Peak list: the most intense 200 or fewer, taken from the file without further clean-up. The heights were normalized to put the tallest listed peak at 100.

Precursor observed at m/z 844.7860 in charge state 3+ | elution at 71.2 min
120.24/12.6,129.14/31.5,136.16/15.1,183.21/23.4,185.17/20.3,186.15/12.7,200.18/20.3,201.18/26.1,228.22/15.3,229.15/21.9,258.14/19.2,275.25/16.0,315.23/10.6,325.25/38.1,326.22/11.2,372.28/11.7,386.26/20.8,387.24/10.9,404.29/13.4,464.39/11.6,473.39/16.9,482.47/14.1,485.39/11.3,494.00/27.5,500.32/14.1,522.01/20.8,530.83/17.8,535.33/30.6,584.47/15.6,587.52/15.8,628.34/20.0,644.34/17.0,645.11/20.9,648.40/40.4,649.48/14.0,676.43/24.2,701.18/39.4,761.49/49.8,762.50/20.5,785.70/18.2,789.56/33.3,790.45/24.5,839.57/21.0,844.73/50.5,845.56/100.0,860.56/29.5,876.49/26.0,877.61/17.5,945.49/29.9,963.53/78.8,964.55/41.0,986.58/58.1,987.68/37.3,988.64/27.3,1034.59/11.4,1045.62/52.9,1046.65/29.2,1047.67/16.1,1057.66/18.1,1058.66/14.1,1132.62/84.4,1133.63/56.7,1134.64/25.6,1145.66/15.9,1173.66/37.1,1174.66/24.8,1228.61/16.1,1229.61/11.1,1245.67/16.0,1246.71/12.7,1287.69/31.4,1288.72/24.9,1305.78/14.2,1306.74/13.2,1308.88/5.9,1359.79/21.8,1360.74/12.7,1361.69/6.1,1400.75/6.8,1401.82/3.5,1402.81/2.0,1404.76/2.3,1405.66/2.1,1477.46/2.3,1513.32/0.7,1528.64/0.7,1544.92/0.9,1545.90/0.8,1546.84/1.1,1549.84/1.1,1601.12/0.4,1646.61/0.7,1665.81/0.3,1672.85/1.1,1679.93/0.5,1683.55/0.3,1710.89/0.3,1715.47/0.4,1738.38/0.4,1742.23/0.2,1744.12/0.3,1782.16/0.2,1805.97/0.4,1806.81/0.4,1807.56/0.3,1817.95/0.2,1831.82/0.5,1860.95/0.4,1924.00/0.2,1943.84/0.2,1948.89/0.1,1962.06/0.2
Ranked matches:
1. LYRNEISSPINISGQVILMEQK	high
Elemental formula: C111H186N30O35S | Theoretical neutral mass: 2531.3418 Da | Precursor error: -2.2 ppm | Explained intensity: 57% | Bonds covered: 16 of 21 | Protein's organism: Mus musculus | Precursor neutral mass: 2531.336 Da | Residues the ladder does not order: L1-E5, Q21-K22
Ion assignments:
275.25: y(2)
404.29: y(3)
535.33: y(4)
648.40: y(5)
761.49: y(6)
860.56: y(7)
988.64: y(8)
1045.62: y(9)
1132.62: y(10)
1245.67: y(11)
1359.79: y(12)
785.70: y(14)^2
676.43: b(5)
789.56: b(6)
876.49: b(7)
963.53: b(8)
482.47: b(8)^2
530.83: b(9)^2
1173.66: b(10)
587.52: b(10)^2
1287.69: b(11)
644.34: b(11)^2
1400.75: b(12)
701.18: b(12)^2
1544.92: b(14)
129.14: y(1)-H2O
258.14: y(2)-NH3
386.26: y(3)-H2O
945.49: b(8)-H2O
1145.66: a(10)
136.16: imm Y
649.48: y(5) M+1
762.50: y(6) M+1
877.61: b(7) M+1
964.55: b(8) M+1
1046.65: y(9) M+1
1133.63: y(10) M+1
1174.66: b(10) M+1
1246.71: y(11) M+1
1288.72: b(11) M+1
1360.74: y(12) M+1
1401.82: b(12) M+1
1545.90: b(14) M+1

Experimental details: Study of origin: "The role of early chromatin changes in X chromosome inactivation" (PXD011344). The sample derives from Mus musculus. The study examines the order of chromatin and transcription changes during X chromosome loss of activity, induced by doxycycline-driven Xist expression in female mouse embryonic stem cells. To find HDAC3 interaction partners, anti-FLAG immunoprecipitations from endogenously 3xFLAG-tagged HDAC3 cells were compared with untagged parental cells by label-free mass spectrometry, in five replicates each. Recorded for this sample: strain: TX1072 female embryonic stem cell line or derived clone; material: embryonic stem cell nuclear extract; extract: anti-FLAG immunoprecipitation, on-bead digest. Digestion protease: trypsin. Fragment spectra were generated by HCD and measured on Orbitrap Fusion. MS2 resolution: low (0.5 m/z tolerance).